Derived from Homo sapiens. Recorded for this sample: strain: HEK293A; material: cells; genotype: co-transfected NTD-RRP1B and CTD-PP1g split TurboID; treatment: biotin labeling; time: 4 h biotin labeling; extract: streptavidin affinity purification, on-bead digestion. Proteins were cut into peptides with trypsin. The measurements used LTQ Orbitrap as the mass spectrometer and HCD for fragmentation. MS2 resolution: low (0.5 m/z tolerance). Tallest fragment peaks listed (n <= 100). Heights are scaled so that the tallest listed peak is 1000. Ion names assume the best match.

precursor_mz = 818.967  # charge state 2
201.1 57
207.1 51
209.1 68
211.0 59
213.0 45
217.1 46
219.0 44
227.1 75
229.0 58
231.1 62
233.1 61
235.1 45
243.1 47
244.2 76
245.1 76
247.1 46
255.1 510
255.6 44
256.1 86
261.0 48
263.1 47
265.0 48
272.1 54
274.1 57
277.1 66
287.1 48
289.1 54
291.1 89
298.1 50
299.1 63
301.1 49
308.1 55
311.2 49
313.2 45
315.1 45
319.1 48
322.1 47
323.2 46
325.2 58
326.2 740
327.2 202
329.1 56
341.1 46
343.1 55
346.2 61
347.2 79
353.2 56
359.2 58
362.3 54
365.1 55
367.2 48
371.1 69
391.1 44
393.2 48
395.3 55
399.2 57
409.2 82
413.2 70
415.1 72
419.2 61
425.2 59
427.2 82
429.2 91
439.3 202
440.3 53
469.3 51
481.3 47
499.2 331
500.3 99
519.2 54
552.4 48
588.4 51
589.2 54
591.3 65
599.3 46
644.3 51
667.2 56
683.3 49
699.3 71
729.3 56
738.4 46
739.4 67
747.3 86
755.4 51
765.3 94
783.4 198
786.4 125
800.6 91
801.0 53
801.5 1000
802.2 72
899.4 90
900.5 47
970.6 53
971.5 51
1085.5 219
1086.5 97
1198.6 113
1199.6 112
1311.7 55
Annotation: {"362.3": "y3+ +SQK", "499.2": "y4+ +H", "699.3": "y6+ +TV", "786.4": "y7+ +S", "899.4": "y8+ +L", "970.6": "y9+ +A", "1085.5": "y10+ +D", "1198.6": "y11+ +L", "1311.7": "y12+ +L", "255.1": "b2+ +(+27.99)-IL", "326.2": "b3+ +A", "439.3": "b4+ +L", "552.4": "b5+ +L", "738.4": "b7+ +DA", "481.3": "y4-H2O+", "308.1": "b3-H2O+", "227.1": "a2+", "298.1": "a3+", "440.3": "b4+ isotope", "500.3": "y4+ isotope", "900.5": "y8+ isotope", "1086.5": "y10+ isotope"}
Rank 1: (+27.99)-ILALLDALSTVHSQK
How sure: 85%
Alternative assignments: something else, 15%
Chemical formula: C73H125N19O23
Calculated monoisotopic mass: 1635.9196 Da
Share of listed intensity explained: 35%
Backbone bonds with an ion: 10 of 14
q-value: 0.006
Protein: Ribosome biogenesis protein BMS1 homolog (BMS1, Q14692)